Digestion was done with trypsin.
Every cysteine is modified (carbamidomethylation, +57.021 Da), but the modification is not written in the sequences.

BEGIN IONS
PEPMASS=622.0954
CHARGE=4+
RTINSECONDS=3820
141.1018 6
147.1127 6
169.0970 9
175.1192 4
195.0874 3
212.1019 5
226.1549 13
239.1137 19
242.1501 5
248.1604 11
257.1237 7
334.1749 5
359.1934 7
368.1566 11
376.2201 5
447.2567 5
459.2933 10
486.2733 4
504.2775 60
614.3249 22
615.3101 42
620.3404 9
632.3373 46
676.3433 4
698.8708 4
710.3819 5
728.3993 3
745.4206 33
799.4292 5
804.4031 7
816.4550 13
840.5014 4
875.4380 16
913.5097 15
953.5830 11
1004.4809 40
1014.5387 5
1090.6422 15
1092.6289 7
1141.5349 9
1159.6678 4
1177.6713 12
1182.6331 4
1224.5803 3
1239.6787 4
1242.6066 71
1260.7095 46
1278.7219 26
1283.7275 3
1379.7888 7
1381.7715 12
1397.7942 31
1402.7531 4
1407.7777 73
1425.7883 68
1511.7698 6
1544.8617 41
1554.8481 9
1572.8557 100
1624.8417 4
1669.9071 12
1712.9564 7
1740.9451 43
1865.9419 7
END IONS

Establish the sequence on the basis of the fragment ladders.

The precursor, m/z 622.0954 with charge state 4+, has neutral mass 2484.352 Da.

Here is the y series, read from the C-terminus and starting from water plus a proton (19.018):
y1 147.1127: +128.0949 = K
y2 248.1604: +101.0477 = T
y3 376.2201: +128.0597 = Q
y4 447.2567: +71.0366 = A
y5 504.2775: +57.0208 = G
y6 632.3373: +128.0598 = Q
y7 745.4206: +113.0833 = L/I
y8 816.4550: +71.0344 = A
y9 913.5097: +97.0547 = P
Mass difference, last y ion to MH+: 1571.85 = a stretch that the mass alone does not identify

Reading the b ions from the N-terminus, with a proton (1.007) as the start:
b ion 334.1749: +333.1676 = a mass that would fit F + W
b ion 840.5014: +506.3265 = a stretch that the mass alone does not identify
b ion 953.5830: +113.0816 = L/I
b ion 1090.6422: +137.0592 = H
b ion 1177.6713: +87.0291 = S
b ion 1278.7219: +101.0506 = T
b ion 1425.7883: +147.0664 = F
b ion 1572.8557: +147.0674 = F
b ion 1669.9071: +97.0514 = P
b ion 1740.9451: +71.0380 = A

Together the steps give <gap 333.1676><gap 506.3265>LHSTFFPALQGAQTK, with each open stretch written as its mass. L = Leu or Ile.

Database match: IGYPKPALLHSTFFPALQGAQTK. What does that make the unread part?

333.1676 = IGY (calculated 333.169)
506.3265 = PKPAL (calculated 506.322)
Whole peptide: calculated 2484.353 Da, measured 2484.352.

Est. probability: 0.99
Annotated peaks:
* 147.1127 = y1
* 248.1604 = y2
* 376.2201 = y3
* 447.2567 = y4
* 504.2775 = y5
* 632.3373 = y6
* 745.4206 = y7
* 816.4550 = y8
* 913.5097 = y9
* 334.1749 = b3
* 840.5014 = b8
* 953.5830 = b9
* 1090.6422 = b10
* 1177.6713 = b11
* 1278.7219 = b12
* 1425.7883 = b13
* 1572.8557 = b14
* 1669.9071 = b15
* 1740.9451 = b16
* 359.1934 = y3-17
* 614.3249 = y6-18
* 615.3101 = y6-17
* 728.3993 = y7-17
* 799.4292 = y8-17
* 710.3819 = b7-17
* 1159.6678 = b11-18
* 1260.7095 = b12-18
* 1407.7777 = b13-18
* 1554.8481 = b14-18
* 1397.7942 = a13
* 1544.8617 = a14
* 1712.9564 = a16
* 141.1018 = internal-PA-28
* 169.0970 = internal-PA
* 226.1549 = internal-PK
* 242.1501 = internal-LQ
* 257.1237 = internal-QGA
* 486.2733 = internal-YPKP
Looks chimeric with: THEAQIQEMR, charge 2, m/z 621.80; its peaks: y1 175.1192, b2 239.1137, b3 368.1566, y5 676.3433, y6 804.4031, y7 875.4380, y8 1004.4809, y9 1141.5349